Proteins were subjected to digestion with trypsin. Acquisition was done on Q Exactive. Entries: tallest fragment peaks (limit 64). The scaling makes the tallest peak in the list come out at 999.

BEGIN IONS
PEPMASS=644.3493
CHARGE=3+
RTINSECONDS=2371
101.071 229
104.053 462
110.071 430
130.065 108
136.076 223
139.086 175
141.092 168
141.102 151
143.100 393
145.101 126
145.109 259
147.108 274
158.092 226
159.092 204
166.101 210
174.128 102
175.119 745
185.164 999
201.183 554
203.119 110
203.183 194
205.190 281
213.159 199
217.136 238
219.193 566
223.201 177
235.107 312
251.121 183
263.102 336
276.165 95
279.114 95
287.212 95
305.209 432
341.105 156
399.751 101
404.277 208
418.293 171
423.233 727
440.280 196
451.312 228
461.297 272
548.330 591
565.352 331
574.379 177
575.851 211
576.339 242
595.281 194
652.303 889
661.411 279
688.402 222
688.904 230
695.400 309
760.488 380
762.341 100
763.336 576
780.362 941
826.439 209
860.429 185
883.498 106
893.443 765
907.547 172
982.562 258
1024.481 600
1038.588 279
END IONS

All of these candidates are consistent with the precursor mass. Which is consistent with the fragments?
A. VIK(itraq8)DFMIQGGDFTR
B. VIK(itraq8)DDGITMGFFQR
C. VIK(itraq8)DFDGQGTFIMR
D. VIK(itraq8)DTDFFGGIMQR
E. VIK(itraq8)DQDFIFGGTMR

VIK(itraq8)DFMIQGGDFTR, listed as A. b and y ions matched to peaks: 13 for A, 3 for B, 5 for C, 3 for D and 3 for E.

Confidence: 0.99
Fragment annotation: 101.07 = immonium Q; 104.05 = immonium M; 158.09 = y1-17; 175.12 = y1; 185.16 = a2; 213.16 = b2; 235.11 = int DF-28; 251.12 = int FM-28; 263.10 = int DF; 276.17 = y2; 279.11 = int FM; 305.21 = intact tag; 423.23 = y3; 548.33 = int K(itraq8)D; 576.34 = b7^2; 595.28 = y5; 652.30 = y6; 661.41 = int IK(itraq8)D; 695.40 = int K(itraq8)DF; 760.49 = b4; 762.34 = y7-18; 763.34 = y7-17; 780.36 = y7; 826.44 = int K(itraq8)DFM; 893.44 = y8; 907.55 = b5; 1024.48 = y9; 1038.59 = b6